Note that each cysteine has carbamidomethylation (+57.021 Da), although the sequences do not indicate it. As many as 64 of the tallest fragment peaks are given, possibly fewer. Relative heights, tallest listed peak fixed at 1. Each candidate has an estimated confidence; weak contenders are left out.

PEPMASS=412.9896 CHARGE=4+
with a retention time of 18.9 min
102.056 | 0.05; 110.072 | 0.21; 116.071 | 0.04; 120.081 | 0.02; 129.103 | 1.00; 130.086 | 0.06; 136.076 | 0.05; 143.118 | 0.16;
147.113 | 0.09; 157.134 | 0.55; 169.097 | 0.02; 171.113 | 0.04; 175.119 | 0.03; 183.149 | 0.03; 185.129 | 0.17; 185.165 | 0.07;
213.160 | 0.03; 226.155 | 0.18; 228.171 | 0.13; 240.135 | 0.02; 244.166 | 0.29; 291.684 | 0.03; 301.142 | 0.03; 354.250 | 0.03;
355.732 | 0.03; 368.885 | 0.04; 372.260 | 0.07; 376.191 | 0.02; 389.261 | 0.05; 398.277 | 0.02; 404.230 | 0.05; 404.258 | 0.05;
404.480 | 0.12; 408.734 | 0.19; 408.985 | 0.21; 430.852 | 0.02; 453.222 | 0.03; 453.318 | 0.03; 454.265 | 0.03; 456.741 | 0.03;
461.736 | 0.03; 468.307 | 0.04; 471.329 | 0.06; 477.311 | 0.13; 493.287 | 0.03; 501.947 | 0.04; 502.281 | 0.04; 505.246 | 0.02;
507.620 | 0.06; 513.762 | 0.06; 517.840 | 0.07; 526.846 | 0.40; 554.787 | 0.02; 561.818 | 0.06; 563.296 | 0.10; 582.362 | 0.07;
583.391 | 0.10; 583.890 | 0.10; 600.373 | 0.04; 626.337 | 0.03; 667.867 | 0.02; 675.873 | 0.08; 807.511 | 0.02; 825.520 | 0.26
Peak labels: 147.11 -> y1; 244.17 -> y2; 372.26 -> y3; 471.33 -> y4; 493.29 -> y8^2; 561.82 -> y9^2; 626.34 -> y10^2; 675.87 -> y11^2; 507.62 -> y13^3; 398.28 -> b4; 461.74 -> b8^2; 129.10 -> y1-18; 130.09 -> y1-17; 226.16 -> y2-18; 354.25 -> y3-18; 453.32 -> y4-18; 355.73 -> y6-17^2; 169.10 -> b2-17; 453.22 -> b8-17^2; 408.73 -> precursor-17^4; 102.06 -> Imm-E; 110.07 -> Imm-H; 408.99 -> precursor-17^4 iso1
Shortlist:
#1 KGIVEHEEQKVKPK [very strong, 99%]
Precursor mass error: -0.9 ppm
Protein's organism: Homo sapiens
Neutral mass: 1647.929 Da
Residues the ladder does not order: G2-I3, Q9-K10

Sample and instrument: Derived from Homo sapiens. Experimental condition: strain: K562; material: cytoplasmic fraction; extract: total protein; method: nanoLC-MS/MS Q Exactive Plus, data-dependent. The proteins were cleaved with trypsin. Peptides were fragmented with HCD.